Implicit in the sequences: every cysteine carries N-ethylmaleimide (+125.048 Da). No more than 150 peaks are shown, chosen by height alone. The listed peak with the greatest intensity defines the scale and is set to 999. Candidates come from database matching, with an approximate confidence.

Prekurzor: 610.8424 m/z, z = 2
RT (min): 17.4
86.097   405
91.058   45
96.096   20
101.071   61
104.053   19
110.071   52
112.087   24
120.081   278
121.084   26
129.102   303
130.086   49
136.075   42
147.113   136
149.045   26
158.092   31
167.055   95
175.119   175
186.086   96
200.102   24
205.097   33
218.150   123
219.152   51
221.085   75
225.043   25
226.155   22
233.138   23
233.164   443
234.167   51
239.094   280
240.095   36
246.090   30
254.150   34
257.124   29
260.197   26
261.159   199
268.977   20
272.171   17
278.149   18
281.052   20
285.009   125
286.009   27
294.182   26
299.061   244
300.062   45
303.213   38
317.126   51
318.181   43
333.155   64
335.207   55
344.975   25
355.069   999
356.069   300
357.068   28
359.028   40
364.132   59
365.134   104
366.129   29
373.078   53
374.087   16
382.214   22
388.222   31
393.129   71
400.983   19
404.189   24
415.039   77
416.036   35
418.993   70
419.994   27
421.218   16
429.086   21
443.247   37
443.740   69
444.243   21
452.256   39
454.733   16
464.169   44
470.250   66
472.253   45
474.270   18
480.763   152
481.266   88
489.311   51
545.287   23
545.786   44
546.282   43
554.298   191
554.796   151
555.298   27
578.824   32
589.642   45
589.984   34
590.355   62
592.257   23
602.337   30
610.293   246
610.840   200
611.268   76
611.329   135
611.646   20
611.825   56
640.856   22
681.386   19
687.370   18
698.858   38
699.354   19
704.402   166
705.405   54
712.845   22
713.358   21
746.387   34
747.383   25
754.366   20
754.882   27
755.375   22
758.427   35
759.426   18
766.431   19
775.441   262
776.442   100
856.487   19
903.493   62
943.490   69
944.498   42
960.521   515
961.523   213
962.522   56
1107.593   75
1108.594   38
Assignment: IFGQANTSVKR [secure]
Modified residues: none
Chemical formula: C53H89N17O16
Theoretical neutral mass: 1219.6673 Da
Precursor error: +2.4 ppm
Explained intensity: 48%
Protein match: Long-chain-fatty-acid--CoA ligase 1 (Acsl1, P18163)
Residues: 378-388
Order taken from the database: S8-V9
Fragment ions:
y9: 960.521
a2: 233.164
imm L/I: 86.097
imm F: 120.081
y7: 775.441
y9 iso1: 961.523
precursor^2+: 610.840
b2: 261.159
y10^2+: 554.298
y1: 175.119
y6: 704.402
y9^2+: 480.763
y10^2+ iso1: 554.796
y7 iso1: 776.442
internal GQ: 186.086
y9^2+ iso1: 481.266
y10: 1107.593
y9-NH3: 943.490
y8-NH3^2+: 443.740
internal FGQ: 333.155
y5: 590.355
y8: 903.493
imm Q: 101.071
y9 iso2: 962.522
y6 iso1: 705.405
y4: 489.311
a2 iso1: 234.167
y9-NH3^2+: 472.253
y10-NH3^2+: 545.786
b3: 318.181
y9-NH3 iso1: 944.498
y8^2+: 452.256
y2: 303.213
y10 iso1: 1108.594
y8-H2O^2+: 443.247
internal FG: 205.097
y7^2+: 388.222
y1-NH3: 158.092
internal GQA: 257.124
y10^2+ iso2: 555.298
imm F iso1: 121.084
internal QA: 200.102
imm R-NH3: 112.087
internal FGQA: 404.189
y10-H2O^2+: 545.287
y8-NH3^2+ iso1: 444.243
y6-NH3: 687.370

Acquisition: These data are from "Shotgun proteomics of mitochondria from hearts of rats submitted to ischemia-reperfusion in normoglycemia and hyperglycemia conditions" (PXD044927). Sample source (organism): Rattus norvegicus. The protease used was trypsin. The spectra were recorded on Q Exactive HF.